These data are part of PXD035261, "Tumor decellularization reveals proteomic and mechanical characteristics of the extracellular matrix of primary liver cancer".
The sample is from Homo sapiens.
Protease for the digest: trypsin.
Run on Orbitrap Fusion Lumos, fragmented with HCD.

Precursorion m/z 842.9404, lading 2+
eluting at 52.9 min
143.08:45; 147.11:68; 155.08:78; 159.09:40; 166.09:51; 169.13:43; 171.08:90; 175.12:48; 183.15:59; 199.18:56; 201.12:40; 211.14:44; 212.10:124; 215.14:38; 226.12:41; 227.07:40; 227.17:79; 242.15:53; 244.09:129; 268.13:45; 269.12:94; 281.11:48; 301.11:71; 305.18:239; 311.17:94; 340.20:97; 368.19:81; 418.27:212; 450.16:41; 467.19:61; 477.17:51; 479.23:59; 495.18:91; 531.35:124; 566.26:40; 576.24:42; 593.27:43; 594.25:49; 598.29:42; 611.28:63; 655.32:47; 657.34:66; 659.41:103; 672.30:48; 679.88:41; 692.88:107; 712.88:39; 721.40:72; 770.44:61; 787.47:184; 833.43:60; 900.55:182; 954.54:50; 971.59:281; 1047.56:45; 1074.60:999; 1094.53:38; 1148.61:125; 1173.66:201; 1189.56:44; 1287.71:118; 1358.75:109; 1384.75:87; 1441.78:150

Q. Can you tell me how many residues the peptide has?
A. Peptide length = 16 residues.

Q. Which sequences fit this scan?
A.
  DQGPNVCALQQILGTK | almost certain

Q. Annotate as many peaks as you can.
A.
mz,ion
147.11,y1
155.08,int. GP
199.18,int. IL-CO
212.10,int. PN
227.07,b2-NH3
227.17,int. IL
242.15,int. LQ
244.09,b2
269.12,int. GPN
301.11,b3
305.18,y3
311.17,int. PNV
368.19,int. GPNV
418.27,y4
495.18,b5-NH3
531.35,y5
593.27,b6-H2O
594.25,b6-NH3
611.28,b6
659.41,y6
692.88,y13²⁺
712.88,y14-NH3²⁺
721.40,y14²⁺
770.44,y7-NH3
787.47,y7
900.55,y8
971.59,y9
1074.60,y10
1173.66,y11
1287.71,y12
1384.75,y13
1441.78,y14

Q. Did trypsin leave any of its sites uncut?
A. It has none.

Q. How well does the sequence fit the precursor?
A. Calculation gives m/z 842.9380, hence an error of +2.9 ppm.

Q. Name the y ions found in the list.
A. y1, y3, y4, y5, y6, y7, y8, y9, y10, y11, y12, y13 and y14.

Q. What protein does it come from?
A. Periostin (POSTN, Q15063), residues 38 to 53.